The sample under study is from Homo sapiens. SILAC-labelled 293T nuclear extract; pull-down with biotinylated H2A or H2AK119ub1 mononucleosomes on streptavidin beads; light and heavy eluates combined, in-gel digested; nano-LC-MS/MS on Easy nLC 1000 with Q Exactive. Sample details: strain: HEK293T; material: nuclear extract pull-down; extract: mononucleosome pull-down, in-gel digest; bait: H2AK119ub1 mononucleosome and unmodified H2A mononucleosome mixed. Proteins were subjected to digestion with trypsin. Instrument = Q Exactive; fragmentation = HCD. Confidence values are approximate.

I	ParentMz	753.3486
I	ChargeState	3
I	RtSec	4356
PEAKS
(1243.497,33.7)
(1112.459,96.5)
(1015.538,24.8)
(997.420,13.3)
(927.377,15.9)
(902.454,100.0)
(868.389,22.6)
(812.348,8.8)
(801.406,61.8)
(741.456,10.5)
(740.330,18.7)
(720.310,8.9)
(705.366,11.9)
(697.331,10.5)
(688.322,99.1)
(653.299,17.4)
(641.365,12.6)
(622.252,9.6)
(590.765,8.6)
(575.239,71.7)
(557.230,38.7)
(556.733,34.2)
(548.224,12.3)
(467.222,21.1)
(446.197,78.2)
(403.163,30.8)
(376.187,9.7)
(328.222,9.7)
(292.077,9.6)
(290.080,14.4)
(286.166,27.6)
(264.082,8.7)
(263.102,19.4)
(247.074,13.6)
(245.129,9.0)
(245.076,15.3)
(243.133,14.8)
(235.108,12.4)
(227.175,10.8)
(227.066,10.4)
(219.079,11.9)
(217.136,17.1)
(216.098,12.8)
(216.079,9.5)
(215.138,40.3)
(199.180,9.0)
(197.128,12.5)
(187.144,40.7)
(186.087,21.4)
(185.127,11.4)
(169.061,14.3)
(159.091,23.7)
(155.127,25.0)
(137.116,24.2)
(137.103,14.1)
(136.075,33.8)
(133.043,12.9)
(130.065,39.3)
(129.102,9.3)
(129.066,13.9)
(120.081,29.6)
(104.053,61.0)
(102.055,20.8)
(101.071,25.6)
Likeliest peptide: GQDR(+10)WSQEDMLTLLEC(cam)MK(+8)
Match confidence: 99%
Other candidates: none in contention
Error: -2.5 ppm
Source protein: Nucleolar transcription factor 1 (UBTF, P17480)
Protein positions: 18-35
Protein's organism: Homo sapiens
Neutral mass: 2257.024 Da
Residues whose order the peaks leave open: G1-Q2, D3-R4, E8-D9
Ions assigned: 902.454 (y7), 688.322 (y5), 1112.459 (b9), 446.197 (y3), 575.239 (y4), 801.406 (y6), 104.053 (imm(M)), 187.144 (internal-LT-CO), 215.138 (internal-LT), 557.230 (y4-H2O), 556.733 (b9++), 1243.497 (b10), 403.163 (internal-LEC(cam)), 286.166 (y2), 101.071 (imm(Q)), 155.127 (y1), 1015.538 (y8), 137.116 (y1-H2O), 159.091 (imm(W)), 868.389 (b7), 186.087 (b2), 467.222 (b4), 102.055 (imm(E)), 740.330 (b6), 653.299 (b5), 217.136 (internal-ML-CO), 245.076 (internal-ED), 243.133 (internal-LE), 290.080 (internal-EC(cam)), 169.061 (b2-NH3), 247.074 (internal-DM), 133.043 (imm(C(cam))), 216.098 (internal-SQ), 197.128 (internal-LT-H2O), 548.224 (b9-NH3++), 219.079 (internal-DM-CO), 227.175 (internal-LL), 227.066 (internal-ED-H2O), 328.222 (internal-LTL), 622.252 (b10++), 292.077 (internal-C(cam)M), 245.129 (internal-ML), 199.180 (internal-LL-CO), 720.310 (b12-H2O++), 264.082 (internal-C(cam)M-CO)